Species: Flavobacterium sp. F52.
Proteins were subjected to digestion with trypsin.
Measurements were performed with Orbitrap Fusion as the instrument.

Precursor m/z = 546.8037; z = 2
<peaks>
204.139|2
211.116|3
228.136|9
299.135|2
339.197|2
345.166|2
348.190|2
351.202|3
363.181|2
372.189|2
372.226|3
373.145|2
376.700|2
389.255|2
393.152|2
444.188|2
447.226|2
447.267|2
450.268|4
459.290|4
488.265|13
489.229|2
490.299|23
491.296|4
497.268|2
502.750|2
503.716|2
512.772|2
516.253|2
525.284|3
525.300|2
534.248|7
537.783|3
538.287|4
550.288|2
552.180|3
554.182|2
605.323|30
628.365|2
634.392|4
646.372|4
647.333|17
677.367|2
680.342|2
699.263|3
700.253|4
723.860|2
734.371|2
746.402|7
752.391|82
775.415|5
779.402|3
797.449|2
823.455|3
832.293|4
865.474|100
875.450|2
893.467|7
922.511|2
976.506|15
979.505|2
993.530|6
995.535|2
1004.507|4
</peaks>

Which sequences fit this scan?
VQIFDTTLR
Chance of being right: 0.99

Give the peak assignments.
228.136	b2
372.226	y3-NH3
376.700	y6^2
389.255	y3
488.265	y8-H2O^2
490.299	y4
497.268	y8^2
538.287	precursor-NH3^2
605.323	y5
734.371	y6-H2O
752.391	y6
865.474	y7
976.506	y8-NH3
993.530	y8
Probably co-isolated: SLFVLGESNK [z=2] - b3 348.190, y5 534.248, y6 647.333, b7 746.402, y8 893.467